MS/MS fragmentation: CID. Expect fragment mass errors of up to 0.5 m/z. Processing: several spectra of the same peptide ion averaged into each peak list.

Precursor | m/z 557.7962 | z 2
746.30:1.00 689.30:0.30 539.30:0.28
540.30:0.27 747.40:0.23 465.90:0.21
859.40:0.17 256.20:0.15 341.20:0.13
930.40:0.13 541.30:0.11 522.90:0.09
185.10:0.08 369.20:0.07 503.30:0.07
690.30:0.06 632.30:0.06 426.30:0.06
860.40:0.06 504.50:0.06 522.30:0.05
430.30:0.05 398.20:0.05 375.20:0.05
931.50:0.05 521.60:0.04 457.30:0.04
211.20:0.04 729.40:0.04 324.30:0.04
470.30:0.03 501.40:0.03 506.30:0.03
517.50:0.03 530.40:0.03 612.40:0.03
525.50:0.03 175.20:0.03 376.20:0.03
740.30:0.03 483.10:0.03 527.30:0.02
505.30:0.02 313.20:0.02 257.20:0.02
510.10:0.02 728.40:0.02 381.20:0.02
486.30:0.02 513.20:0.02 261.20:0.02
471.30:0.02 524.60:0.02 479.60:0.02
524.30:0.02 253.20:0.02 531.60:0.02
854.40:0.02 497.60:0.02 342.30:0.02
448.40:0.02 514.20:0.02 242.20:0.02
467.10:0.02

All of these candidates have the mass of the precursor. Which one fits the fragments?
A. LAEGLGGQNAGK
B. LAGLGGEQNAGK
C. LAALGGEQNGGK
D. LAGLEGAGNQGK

C

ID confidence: 0.99
Fragment annotation: 261.20 y3, 375.20 y4, 503.30 y5, 632.30 y6, 689.30 y7, 746.30 y8, 859.40 y9, 930.40 y10, 465.90 y10^2+, 185.10 b2, 256.20 b3, 369.20 b4, 426.30 b5, 612.40 b7, 740.30 b8, 854.40 b9, 486.30 y5-17, 728.40 y8-18, 341.20 a4, 398.20 a5, 690.30 y7 isotope, 747.40 y8 isotope, 860.40 y9 isotope, 931.50 y10 isotope